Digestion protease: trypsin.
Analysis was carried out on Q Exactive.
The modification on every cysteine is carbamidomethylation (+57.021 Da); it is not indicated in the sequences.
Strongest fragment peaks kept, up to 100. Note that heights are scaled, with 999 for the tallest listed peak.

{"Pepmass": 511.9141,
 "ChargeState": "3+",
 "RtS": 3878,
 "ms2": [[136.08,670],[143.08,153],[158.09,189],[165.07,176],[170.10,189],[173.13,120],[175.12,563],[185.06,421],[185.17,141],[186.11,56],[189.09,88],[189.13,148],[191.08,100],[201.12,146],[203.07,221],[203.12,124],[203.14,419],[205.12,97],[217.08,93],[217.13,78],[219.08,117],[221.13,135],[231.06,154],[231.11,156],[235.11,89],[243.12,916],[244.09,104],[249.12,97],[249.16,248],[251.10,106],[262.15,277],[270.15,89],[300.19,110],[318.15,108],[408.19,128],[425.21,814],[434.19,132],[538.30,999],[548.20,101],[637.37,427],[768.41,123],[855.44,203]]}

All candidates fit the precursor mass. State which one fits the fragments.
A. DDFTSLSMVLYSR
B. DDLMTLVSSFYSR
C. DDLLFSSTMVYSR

A. b and y ions matched: 8 for A, 4 for B and 4 for C.

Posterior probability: 0.99
Explained peaks:
- immonium Y, 136.08
- y1-NH3, 158.09
- internal SL-CO, 173.13
- y1, 175.12
- internal TS, 189.09
- internal SM-CO, 191.08
- internal SL, 201.12
- a2, 203.07
- internal SM, 219.08
- internal FT-CO, 221.13
- b2, 231.06
- internal FT-H2O, 231.11
- internal FT, 249.12
- internal YS, 251.10
- y2, 262.15
- internal SMV, 318.15
- y3-NH3, 408.19
- y3, 425.21
- y4, 538.30
- b5-H2O, 548.20
- y5, 637.37
- y6, 768.41
- y7, 855.44